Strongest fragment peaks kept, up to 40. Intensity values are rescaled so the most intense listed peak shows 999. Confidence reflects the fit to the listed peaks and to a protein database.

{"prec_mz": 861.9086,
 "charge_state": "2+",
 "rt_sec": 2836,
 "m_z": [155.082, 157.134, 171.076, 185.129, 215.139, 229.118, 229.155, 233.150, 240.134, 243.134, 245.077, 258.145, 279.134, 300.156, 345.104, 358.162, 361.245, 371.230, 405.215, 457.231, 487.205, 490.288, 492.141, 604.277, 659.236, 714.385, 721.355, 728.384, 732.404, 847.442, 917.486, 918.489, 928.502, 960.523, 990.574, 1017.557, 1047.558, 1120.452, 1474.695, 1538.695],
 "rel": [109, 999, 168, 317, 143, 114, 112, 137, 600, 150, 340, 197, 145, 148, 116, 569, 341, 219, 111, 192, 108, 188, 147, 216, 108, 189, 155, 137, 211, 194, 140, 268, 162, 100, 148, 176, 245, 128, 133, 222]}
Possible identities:
* AIDDNM(+15.99)SLDEIEKLT | confident, 99%
Modifications: oxidation on M6
Formula: C71H119N17O30S
Monoisotopic mass: 1721.8029 Da
Precursor mass error: -0.2 ppm
Bond coverage: 9 of 14
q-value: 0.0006
Protein match: Carbamoyl-phosphate synthase [ammonia], mitochondrial (CPS1, P31327)
Taxon: Homo sapiens
Precursor neutral mass: 1721.803 Da
Peptide ends: one end was not made by the enzyme
Residues whose order the peaks leave open: A1-I2, D4-M6, D9-E10, L14-T15
Interpreted peaks:
- 157.13: a2+
- 185.13: b2+
- 215.14: y2-H2O+
- 229.12: ID internal
- 233.15: y2+
- 240.13: EK-H2O internal
- 243.13: EI internal
- 245.08: DE internal
- 258.15: EK internal
- 300.16: b3+
- 345.10: DDN internal
- 358.16: LDE internal
- 361.25: y3+
- 371.23: IEK internal
- 487.21: DEIE internal
- 490.29: y4+
- 492.14: DDNM(+15.99) internal
- 659.24: b6-NH3+
- 847.44: y7+
- 960.52: y8+
- 1047.56: y9+
- 1120.45: b10+
- 1474.70: y13-CH4SO+
- 1538.70: y13+

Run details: Taxonomy: Homo sapiens. The peptides result from digestion with trypsin. Instrument: Orbitrap Fusion Lumos, HCD.